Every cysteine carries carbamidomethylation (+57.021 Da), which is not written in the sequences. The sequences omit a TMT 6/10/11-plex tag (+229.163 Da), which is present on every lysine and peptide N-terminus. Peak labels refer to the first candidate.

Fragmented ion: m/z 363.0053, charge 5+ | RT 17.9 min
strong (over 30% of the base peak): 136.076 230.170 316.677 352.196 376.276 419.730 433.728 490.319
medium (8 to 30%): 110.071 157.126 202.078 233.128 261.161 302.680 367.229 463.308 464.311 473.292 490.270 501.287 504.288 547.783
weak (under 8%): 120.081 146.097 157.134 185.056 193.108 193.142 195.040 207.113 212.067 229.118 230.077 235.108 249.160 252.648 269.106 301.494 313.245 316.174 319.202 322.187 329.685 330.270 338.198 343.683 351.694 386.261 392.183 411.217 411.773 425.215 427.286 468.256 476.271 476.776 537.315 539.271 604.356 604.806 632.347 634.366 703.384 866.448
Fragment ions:
imm(H): 110.071
imm(Y): 136.076
internal-AY-CO: 207.113
internal-ID: 229.118
internal-DN: 230.077
whole tag: 230.170
internal-AY: 235.108
b2^2: 252.648
b3^2: 316.677
b4-NH3^2: 343.683
b4^2: 352.196
b1: 367.229
y1: 376.276
internal-YID: 392.183
b5-NH3^2: 425.215
b5^2: 433.728
y2-NH3: 473.292
b6^2: 490.270
y2: 490.319
b2: 504.288
b7-NH3^2: 539.271
b7^2: 547.783
a3: 604.356
b8^2: 604.806
b3: 632.347
b4: 703.384
b5: 866.448
Rank 1: HHQAYIDNLNK
Confidence: 99%
Molecular formula: C75[13C]8H129N21[15N]2O22; Precursor error: +0.5 ppm; Matched intensity: 68%; Observed mass: 1809.990 Da

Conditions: The origin of the sample is Chryseobacterium sp. P567. Protease used: trypsin. MS2 spectra: HCD, acquired on Orbitrap Exploris 480.